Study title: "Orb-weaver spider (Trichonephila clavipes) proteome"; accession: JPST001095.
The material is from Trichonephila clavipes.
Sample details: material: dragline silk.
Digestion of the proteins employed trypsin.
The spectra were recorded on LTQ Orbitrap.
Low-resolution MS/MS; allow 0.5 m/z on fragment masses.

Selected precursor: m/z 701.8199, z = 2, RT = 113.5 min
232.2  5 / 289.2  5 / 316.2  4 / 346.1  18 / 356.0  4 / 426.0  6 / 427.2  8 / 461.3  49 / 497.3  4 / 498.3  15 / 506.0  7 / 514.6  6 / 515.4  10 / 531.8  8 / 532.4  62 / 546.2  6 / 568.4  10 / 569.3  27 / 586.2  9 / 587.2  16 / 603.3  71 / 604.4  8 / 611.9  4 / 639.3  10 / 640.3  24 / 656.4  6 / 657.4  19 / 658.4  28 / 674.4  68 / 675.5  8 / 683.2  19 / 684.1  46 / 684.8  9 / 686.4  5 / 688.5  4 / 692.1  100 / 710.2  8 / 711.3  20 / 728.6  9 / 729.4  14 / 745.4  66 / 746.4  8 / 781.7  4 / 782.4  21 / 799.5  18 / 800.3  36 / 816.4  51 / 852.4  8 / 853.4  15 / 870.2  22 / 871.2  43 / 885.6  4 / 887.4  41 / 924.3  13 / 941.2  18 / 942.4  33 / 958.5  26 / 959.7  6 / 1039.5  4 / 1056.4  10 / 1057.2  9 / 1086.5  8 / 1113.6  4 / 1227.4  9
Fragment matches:
y3: 346.1
y4: 461.3
y5: 532.4
y6: 603.3
y7: 674.4
y8: 745.4
y9: 816.4
y10: 887.4
y11: 958.5
b8: 587.2
b9: 658.4
b10: 729.4
b11: 800.3
b12: 871.2
b13: 942.4
y6-NH3: 586.2
y7-H2O: 656.4
y7-NH3: 657.4
y9-NH3: 799.5
b5-H2O: 356.0
b6-H2O: 427.2
b7-H2O: 498.3
b8-H2O: 569.3
b9-H2O: 640.3
b10-H2O: 711.3
b11-H2O: 782.4
b12-H2O: 853.4
b13-H2O: 924.3
b14-H2O: 1039.5
y6+i: 604.4
y7+i: 675.5
y8+i: 746.4
Peptide candidates:
1. GGDSGAAAAAAAADGNR [very strong]
Precursor error: +1.4 ppm; Bond coverage: 9 of 16; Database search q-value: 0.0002; Source protein: Major ampullate spidroin 3B variant 3 (MaSp3B3, A0A8X6WIM3); Location: 473-489